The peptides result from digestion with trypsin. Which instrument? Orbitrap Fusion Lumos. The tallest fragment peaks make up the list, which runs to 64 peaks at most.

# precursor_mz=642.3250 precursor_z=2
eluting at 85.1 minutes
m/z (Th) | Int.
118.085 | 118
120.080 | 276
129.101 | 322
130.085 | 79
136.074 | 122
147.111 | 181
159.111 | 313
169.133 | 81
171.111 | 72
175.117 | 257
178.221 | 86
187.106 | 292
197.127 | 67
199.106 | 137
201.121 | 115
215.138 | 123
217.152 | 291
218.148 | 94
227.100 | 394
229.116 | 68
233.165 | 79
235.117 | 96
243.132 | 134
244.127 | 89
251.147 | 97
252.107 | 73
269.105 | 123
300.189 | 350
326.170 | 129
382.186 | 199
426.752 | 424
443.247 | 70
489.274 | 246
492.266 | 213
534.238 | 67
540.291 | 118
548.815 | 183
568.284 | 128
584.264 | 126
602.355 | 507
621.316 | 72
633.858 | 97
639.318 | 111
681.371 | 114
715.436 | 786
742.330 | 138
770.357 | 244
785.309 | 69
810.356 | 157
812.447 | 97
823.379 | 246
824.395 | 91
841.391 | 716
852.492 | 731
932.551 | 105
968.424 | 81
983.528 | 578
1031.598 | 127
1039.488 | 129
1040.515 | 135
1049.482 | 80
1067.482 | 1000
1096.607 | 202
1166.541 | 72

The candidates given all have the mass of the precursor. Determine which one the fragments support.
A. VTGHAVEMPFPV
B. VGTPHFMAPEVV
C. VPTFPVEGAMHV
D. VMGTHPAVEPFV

B.

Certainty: almost certain, 99%
Annotation:
118.085: y1+
120.080: immonium F
129.101: a2+
217.152: y2+
326.170: internal PEV
382.186: internal PHF
443.247: y4+
639.318: b6+
770.357: b7+
823.379: b8-H2O+
841.391: b8+
1039.488: a10+
1049.482: b10-H2O+
1067.482: b10+